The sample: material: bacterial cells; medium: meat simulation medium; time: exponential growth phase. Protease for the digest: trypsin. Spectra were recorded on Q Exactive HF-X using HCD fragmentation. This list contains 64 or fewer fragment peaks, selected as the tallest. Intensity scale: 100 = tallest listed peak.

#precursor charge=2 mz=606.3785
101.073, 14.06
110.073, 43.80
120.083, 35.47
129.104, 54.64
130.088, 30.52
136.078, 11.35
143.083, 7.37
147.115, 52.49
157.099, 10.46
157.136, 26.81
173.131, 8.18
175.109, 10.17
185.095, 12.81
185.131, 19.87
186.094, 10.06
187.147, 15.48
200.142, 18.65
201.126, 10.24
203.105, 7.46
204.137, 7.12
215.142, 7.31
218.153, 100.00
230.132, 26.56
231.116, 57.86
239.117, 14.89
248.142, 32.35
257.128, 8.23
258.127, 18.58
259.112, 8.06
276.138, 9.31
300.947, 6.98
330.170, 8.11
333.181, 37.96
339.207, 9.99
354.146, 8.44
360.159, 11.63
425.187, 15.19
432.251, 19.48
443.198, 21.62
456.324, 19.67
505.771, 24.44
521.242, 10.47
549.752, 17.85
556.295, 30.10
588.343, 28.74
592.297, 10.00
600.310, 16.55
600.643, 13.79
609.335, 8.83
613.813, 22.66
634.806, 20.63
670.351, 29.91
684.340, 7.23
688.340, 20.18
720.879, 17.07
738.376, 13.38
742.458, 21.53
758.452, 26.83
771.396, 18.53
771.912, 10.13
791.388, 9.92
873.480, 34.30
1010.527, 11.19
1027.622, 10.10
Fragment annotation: 147.115 (y1), 456.324 (y4), 742.458 (y7), 1027.622 (y10), 185.131 (b2), 129.104 (y1-H2O), 130.088 (y1-NH3), 339.207 (b4-H2O), 157.136 (a2), 101.073 (immonium Q)
Assignment: AIATISAQPLVK (90%)
Modified residues: none; Molecular formula: C55H98N14O16; Precursor error: +11.5 ppm; Cleavages seen: 4 of 11; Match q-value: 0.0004
Likely interfering peptide: QFTTLDTHDGIGVVDAK, charge 3, m/z 606.32; its peaks: 218.153 (y2), 276.138 (b2), 333.181 (y3), 432.251 (y4), 588.343 (y6), 758.452 (y8), 873.480 (y9)